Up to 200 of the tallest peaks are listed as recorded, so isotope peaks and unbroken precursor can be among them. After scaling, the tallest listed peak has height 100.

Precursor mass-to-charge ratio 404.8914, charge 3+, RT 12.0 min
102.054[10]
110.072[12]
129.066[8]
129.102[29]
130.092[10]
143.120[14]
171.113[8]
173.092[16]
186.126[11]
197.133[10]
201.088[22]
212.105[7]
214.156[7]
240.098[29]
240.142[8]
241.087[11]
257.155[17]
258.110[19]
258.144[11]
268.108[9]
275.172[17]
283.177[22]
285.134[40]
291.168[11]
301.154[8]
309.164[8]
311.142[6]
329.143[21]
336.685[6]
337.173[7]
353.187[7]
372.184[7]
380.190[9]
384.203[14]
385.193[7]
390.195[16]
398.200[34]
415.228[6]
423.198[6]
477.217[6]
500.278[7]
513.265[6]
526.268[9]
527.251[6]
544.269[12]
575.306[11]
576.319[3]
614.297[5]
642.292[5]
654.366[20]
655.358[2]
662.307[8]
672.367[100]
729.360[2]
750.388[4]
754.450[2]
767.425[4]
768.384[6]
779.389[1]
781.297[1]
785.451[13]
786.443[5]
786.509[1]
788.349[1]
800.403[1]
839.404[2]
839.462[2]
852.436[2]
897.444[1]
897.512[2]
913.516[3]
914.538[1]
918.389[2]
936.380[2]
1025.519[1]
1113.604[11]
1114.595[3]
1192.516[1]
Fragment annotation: 275.172 is y2 +QK | 390.195 is y3 +D | 575.306 is y5 +GK | 672.367 is y6 +P | 336.685 is y6²⁺ | 785.451 is y7 +L | 913.516 is y8 +Q | 1113.604 is y10 +AE | 171.113 is b2 +VA | 129.102 is y1-H2O | 258.144 is y2-NH3 | 372.184 is y3-H2O | 500.278 is y4-H2O | 654.366 is y6-H2O | 1025.519 is y9-NH3 | 513.265 is y9-NH3²⁺ | 143.120 is a2 | 283.177 is int(PGK) | 329.143 is int(AEQ) | 398.200 is int(PGKD) | 102.054 is imm. E
Peptide: VAEQLPGKDQK
Probability correct: 99%
Chemical formula: C52H89N15O18
Monoisotopic mass: 1211.6510 Da
Error: +1.1 ppm
Matched intensity: 46%
Bonds covered: 8 of 10
Protein match: Uncharacterized protein (U3KPB9)

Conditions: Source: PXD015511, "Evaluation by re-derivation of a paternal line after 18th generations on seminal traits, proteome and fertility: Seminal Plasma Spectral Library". Material from Oryctolagus cuniculus was analysed. Sample details: strain: paternal line R; material: seminal plasma; extract: 1D SDS-PAGE gel slices, in-gel trypsin digest. Protease used: trypsin. Tandem mass spectra were obtained on TripleTOF 5600.